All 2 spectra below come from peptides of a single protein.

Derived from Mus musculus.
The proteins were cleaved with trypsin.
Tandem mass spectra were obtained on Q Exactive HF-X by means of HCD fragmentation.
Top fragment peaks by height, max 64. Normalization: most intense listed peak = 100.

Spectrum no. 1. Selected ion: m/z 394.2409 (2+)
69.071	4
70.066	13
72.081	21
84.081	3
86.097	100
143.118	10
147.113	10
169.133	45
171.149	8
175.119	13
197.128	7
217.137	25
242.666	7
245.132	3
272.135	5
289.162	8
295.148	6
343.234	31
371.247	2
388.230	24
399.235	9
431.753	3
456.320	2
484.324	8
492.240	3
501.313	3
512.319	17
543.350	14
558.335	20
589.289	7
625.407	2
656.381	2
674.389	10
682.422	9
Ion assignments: immonium L/I 86.097 | int. PV-CO 169.133 | y3 343.234 | a2 217.137 | immonium V 72.081 | y5 543.350 | immonium P 70.066 | y1 147.113 | y6 674.389 | int. PV 197.128 | b2 245.132 | immonium K-NH3 84.081 | y4 456.320 | y6-H2O 656.381
Proposed sequence: LMSLPVK
Certainty: very high
Alternative assignments: -
Probably mixed in: LRELIGIVNR, 3+, precursor 394.92. Ions: y1 175.119 | y2 289.162 | y3 388.230 | b3 399.235 | y4 501.313 | b4 512.319 | y5 558.335 | b5 625.407 | b6 682.422

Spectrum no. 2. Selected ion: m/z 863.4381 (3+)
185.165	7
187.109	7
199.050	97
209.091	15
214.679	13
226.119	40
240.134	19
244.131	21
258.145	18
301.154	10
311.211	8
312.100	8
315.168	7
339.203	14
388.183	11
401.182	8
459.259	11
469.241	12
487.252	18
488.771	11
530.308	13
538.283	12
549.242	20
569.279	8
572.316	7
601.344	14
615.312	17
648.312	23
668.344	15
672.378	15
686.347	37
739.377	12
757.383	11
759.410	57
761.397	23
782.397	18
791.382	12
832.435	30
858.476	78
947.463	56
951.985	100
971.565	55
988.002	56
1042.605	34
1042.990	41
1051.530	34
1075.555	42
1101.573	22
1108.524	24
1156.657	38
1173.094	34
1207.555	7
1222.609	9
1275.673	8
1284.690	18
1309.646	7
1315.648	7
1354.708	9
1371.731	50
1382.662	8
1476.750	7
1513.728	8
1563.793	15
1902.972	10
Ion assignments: y17(2+) 951.985 | y8 947.463 | y9 1075.555 | b2-H2O 226.119 | b7 686.347 | y19(2+) 1051.530 | y22(2+) 1173.094 | y7 832.435 | y5 648.312 | y6 761.397 | b2 244.131 | y4 549.242 | y14(2+) 782.397 | b5 487.252 | b6 615.312 | y14 1563.793 | b7-H2O 668.344 | y9(2+) 538.283 | b5-H2O 469.241 | b4 388.183 | b15(2+) 757.383 | a5 459.259 | b3 301.154 | y17 1902.972 | b15 1513.728 | y11 1275.673 | b14-H2O 1382.662 | y3-NH3 401.182 | y13 1476.750 | int. SVQ 315.168 | int. SV 187.109
Proposed sequence: DKGSVQAPEISSNSIKDALVMNER
Certainty: very high
Alternative assignments: -

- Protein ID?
  Histone-lysine N-methyltransferase SETD2 (Setd2, E9Q5F9).